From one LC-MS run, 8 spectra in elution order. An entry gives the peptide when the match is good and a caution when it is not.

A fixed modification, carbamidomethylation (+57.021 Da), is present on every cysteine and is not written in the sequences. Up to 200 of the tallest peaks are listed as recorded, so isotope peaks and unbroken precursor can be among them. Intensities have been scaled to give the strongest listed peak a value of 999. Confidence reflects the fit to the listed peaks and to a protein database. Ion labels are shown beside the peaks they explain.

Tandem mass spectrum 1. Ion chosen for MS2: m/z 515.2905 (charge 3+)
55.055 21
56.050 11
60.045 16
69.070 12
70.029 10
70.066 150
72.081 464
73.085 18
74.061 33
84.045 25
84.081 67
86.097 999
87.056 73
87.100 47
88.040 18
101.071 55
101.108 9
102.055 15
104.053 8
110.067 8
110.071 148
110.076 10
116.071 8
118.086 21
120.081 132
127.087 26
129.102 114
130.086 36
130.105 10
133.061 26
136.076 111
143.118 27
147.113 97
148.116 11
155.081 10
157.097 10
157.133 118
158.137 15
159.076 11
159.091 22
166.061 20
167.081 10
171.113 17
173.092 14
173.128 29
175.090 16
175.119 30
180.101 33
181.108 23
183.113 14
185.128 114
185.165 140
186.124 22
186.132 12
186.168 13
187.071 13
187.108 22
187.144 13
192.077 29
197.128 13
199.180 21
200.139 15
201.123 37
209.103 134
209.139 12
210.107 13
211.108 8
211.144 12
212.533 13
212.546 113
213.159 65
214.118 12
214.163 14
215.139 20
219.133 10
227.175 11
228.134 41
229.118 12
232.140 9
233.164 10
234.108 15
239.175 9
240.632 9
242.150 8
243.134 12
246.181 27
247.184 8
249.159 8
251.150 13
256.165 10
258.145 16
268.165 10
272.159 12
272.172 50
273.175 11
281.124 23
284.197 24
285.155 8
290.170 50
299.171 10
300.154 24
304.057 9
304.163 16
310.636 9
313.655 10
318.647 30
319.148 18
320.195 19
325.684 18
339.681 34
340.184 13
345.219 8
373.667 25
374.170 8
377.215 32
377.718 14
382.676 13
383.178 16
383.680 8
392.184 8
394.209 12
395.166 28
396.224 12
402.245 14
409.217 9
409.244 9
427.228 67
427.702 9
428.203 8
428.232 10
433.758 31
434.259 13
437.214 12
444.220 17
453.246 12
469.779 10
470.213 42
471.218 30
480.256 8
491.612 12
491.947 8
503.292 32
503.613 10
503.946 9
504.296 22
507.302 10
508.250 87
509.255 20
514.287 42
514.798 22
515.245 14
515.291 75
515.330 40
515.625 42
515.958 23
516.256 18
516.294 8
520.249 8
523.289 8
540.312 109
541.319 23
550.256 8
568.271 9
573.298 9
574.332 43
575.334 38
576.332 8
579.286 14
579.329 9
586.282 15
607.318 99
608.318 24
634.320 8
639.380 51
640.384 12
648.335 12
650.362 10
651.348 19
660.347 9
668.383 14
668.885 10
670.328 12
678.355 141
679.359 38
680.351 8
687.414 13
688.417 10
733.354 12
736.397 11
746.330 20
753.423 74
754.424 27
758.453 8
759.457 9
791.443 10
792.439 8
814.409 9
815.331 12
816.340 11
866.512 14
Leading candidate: unidentified

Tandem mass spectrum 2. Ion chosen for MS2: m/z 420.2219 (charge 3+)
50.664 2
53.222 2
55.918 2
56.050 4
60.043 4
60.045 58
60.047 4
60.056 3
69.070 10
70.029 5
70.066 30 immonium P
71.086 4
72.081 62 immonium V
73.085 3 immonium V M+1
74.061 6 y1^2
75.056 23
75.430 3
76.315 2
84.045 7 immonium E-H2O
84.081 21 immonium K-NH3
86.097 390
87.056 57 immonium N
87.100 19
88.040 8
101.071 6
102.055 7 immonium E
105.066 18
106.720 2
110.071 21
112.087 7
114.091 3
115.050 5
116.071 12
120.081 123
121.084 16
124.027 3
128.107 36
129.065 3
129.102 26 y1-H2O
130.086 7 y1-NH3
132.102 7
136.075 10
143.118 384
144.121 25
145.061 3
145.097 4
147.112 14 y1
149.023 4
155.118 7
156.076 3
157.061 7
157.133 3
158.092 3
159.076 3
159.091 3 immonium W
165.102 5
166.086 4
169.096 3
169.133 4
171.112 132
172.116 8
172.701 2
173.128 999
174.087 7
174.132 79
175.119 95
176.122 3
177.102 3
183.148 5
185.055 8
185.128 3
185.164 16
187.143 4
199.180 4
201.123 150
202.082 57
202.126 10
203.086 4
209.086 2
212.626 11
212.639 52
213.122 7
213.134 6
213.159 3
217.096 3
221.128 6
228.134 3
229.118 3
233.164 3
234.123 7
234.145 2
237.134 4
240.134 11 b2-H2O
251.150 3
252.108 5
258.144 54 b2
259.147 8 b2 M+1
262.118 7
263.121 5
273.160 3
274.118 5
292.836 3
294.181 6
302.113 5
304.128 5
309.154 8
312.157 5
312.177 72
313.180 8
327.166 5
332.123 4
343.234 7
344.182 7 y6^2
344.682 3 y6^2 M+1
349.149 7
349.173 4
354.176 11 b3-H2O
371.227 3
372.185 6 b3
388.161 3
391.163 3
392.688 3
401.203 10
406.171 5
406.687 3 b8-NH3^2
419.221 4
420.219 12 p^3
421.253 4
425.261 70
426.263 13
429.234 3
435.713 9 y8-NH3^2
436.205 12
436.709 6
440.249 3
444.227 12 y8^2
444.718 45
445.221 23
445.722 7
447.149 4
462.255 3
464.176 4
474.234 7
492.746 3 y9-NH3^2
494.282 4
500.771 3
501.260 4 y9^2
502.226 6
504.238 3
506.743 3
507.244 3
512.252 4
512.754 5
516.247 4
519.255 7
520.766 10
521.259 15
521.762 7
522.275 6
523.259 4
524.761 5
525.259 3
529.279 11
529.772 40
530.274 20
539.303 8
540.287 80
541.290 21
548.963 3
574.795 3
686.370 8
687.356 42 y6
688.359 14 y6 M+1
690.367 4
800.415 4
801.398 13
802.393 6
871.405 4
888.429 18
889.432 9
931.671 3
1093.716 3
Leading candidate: KENTVEAGPWK
Certainty: 30%

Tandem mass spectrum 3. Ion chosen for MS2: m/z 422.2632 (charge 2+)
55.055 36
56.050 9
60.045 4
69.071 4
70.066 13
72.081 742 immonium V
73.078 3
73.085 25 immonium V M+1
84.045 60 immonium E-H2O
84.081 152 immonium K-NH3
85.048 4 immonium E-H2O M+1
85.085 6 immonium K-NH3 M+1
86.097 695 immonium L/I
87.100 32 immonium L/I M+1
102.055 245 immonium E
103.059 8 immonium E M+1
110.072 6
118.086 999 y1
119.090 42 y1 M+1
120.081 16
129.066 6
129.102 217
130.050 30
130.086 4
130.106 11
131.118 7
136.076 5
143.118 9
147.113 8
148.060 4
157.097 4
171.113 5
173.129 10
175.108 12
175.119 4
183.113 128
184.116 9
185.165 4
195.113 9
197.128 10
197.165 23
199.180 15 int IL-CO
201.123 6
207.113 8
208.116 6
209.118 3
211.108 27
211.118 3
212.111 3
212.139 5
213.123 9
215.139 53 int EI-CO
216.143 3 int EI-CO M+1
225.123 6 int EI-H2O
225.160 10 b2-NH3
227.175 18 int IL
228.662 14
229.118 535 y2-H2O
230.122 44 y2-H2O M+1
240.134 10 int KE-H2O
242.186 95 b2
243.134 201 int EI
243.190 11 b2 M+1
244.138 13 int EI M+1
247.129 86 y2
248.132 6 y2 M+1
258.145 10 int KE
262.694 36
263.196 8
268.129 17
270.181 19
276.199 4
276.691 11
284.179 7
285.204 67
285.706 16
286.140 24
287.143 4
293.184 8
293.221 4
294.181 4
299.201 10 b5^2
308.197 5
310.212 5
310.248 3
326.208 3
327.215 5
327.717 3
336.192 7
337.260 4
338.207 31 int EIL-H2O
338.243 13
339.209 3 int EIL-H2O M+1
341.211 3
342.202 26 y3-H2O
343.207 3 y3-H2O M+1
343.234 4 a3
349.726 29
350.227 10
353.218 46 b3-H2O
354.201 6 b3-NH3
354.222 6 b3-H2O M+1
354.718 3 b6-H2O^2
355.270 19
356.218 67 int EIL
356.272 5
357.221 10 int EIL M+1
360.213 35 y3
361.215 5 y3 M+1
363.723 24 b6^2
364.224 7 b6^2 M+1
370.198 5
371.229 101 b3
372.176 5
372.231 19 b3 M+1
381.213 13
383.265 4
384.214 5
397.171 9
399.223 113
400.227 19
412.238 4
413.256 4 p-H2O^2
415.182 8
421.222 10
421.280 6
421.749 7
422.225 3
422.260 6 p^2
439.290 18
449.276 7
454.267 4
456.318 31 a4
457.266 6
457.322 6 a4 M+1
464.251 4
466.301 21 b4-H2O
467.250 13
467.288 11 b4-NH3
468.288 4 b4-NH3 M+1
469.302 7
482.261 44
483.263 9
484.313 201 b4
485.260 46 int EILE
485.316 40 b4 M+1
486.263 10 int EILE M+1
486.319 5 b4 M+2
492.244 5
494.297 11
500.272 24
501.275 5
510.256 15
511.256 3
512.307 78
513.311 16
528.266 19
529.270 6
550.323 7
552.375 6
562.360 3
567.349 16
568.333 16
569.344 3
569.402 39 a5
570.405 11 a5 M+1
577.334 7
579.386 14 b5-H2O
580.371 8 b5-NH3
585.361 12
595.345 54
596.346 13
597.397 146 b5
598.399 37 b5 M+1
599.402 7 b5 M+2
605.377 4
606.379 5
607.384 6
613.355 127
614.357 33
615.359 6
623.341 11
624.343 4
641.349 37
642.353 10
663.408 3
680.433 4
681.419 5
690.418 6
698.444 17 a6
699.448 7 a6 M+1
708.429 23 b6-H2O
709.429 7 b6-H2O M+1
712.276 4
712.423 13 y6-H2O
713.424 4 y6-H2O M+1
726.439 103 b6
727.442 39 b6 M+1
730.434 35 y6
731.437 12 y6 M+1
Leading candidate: LKEILEV
Certainty: 85%
Monoisotopic mass: 842.5113 Da; Matched intensity: 74%

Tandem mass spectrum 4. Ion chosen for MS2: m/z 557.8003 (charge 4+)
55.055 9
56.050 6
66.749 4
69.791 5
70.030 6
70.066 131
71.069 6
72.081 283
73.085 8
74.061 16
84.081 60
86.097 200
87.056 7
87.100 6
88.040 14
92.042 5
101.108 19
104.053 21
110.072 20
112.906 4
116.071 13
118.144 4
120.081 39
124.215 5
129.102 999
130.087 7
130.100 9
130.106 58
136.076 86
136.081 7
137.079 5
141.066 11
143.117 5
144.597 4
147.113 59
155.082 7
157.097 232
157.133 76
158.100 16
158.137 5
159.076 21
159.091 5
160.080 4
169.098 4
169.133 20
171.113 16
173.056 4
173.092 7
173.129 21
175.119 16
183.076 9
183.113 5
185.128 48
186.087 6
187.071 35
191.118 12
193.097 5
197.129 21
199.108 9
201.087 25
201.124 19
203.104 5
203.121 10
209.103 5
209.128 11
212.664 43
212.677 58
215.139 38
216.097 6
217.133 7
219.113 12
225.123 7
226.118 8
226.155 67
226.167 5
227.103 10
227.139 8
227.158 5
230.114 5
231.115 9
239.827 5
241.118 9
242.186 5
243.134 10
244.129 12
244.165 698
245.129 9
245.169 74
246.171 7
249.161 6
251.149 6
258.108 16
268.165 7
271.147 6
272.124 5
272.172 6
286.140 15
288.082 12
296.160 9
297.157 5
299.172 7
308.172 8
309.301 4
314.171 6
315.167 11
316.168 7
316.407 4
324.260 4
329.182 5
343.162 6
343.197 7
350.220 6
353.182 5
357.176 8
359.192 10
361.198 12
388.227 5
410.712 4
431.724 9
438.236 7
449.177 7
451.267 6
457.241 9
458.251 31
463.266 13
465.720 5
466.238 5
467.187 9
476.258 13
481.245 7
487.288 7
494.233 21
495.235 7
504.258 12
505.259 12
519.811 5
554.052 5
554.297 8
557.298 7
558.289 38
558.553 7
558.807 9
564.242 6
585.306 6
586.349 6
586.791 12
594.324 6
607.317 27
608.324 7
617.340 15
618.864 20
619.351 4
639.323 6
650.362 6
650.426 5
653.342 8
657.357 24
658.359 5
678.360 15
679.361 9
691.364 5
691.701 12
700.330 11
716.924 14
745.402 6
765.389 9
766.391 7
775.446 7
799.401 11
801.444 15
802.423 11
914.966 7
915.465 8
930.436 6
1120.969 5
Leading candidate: unknown

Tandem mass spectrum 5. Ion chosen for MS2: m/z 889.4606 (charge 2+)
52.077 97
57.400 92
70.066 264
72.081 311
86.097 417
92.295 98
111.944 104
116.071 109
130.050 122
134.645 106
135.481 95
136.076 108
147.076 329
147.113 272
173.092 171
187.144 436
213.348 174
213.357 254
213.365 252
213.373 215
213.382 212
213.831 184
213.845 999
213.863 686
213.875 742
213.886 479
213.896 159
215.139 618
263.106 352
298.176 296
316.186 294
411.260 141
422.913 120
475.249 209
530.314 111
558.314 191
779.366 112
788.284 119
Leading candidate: unassigned

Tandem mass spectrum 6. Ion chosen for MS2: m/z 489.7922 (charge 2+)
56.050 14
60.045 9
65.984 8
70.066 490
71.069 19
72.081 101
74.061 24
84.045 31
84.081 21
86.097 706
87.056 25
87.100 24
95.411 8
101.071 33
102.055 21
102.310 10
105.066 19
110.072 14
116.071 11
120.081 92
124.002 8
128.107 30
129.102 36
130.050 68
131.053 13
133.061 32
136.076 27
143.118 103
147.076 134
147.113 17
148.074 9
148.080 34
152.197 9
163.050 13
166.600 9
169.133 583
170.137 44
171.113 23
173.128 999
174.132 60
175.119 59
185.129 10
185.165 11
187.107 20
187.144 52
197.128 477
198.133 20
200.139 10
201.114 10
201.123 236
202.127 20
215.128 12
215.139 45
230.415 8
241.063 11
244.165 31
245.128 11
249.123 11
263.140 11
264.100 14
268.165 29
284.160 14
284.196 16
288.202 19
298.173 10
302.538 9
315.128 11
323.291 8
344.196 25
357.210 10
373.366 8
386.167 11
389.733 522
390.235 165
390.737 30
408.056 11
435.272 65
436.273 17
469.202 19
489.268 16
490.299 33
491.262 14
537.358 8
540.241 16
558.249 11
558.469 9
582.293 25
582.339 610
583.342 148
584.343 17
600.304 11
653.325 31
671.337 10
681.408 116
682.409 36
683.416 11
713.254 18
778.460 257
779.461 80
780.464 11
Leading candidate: none found

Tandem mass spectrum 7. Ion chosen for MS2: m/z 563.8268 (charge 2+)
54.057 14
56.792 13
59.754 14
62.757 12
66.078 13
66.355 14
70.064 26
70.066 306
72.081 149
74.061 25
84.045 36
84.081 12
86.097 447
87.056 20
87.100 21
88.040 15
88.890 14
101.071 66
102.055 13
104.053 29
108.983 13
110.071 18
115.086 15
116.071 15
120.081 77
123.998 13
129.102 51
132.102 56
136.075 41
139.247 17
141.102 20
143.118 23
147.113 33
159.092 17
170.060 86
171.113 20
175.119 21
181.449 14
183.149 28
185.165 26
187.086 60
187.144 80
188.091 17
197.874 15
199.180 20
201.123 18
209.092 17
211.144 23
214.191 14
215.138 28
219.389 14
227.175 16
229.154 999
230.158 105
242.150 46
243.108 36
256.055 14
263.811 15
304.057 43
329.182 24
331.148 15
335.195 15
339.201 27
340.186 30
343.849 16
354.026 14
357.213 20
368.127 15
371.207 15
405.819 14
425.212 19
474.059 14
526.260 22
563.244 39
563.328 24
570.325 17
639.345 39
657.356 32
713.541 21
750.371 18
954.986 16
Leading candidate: not identified

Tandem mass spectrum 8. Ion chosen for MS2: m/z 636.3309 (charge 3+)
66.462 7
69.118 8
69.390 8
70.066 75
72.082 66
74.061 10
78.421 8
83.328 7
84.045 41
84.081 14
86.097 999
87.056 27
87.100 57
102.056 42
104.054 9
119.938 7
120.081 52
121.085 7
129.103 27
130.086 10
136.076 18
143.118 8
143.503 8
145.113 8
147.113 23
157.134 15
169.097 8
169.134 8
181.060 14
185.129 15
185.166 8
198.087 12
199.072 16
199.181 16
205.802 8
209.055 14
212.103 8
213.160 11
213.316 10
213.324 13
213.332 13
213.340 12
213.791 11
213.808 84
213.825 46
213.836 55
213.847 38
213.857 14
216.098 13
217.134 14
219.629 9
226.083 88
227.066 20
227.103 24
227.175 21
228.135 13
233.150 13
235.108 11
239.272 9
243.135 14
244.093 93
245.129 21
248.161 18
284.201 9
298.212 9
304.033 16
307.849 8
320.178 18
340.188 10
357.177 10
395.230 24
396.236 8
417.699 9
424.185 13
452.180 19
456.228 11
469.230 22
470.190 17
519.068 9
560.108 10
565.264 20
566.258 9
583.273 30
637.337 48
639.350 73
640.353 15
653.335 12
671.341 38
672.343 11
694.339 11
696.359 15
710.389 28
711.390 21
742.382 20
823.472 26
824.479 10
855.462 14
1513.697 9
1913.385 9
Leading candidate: unidentified

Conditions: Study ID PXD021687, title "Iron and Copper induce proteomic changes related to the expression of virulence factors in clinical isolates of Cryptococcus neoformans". Source species: Cryptococcus neoformans VNI. Experimental condition: strain: clinical isolate 2807 (VNI); material: cytoplasmic protein extract of yeast cells; medium: minimal medium. Digestion was done with trypsin. These spectra were measured on Q Exactive HF.